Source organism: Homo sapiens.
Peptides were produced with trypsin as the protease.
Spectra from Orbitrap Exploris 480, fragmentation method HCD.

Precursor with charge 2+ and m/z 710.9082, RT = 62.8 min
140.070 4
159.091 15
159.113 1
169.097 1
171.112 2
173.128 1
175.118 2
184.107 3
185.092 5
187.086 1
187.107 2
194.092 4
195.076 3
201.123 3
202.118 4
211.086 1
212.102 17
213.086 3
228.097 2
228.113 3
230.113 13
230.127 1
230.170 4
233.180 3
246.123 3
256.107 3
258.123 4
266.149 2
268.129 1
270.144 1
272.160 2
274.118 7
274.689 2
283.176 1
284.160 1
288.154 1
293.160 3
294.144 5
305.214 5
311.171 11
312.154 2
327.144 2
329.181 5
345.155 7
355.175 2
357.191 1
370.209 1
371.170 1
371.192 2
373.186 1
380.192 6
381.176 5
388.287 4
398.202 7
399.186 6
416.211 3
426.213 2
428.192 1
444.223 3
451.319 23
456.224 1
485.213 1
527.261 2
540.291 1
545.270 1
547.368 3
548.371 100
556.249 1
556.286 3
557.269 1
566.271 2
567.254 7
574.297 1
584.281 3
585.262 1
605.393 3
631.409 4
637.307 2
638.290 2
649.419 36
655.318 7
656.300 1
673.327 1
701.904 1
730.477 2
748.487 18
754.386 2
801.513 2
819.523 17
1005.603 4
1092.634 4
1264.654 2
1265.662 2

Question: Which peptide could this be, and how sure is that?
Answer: QTVSWAVTPK[TMTpro], 0.99

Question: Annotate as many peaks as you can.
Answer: [(159.09, "imm W"), (159.11, "int. VS-CO"), (169.10, "int. VS-H2O"), (171.11, "int. AV"), (173.13, "int. TV-CO"), (187.11, "int. VS"), (201.12, "int. TV"), (202.12, "a2"), (212.10, "b2-H2O"), (213.09, "b2-NH3"), (230.11, "b2"), (230.13, "int. WA-CO"), (246.12, "int. SW-CO"), (256.11, "int. SW-H2O"), (258.12, "int. WA"), (270.14, "int. TVS-H2O"), (272.16, "int. AVT"), (274.12, "int. SW"), (288.15, "int. TVS"), (305.21, "whole tag"), (311.17, "b3-H2O"), (312.15, "b3-NH3"), (327.14, "int. SWA-H2O"), (329.18, "b3"), (345.16, "int. SWA"), (355.18, "int. VSW-H2O"), (357.19, "int. WAV"), (373.19, "int. VSW"), (398.20, "b4-H2O"), (399.19, "b4-NH3"), (416.21, "b4"), (444.22, "int. VSWA"), (451.32, "y1"), (548.37, "y2"), (584.28, "b5-H2O"), (585.26, "b5-NH3"), (631.41, "y3-H2O"), (649.42, "y3"), (655.32, "b6-H2O"), (656.30, "b6-NH3"), (673.33, "b6"), (701.90, "precursor-H2O++"), (730.48, "y4-H2O"), (748.49, "y4"), (754.39, "b7-H2O"), (801.51, "y5-H2O"), (819.52, "y5"), (1005.60, "y6"), (1092.63, "y7")]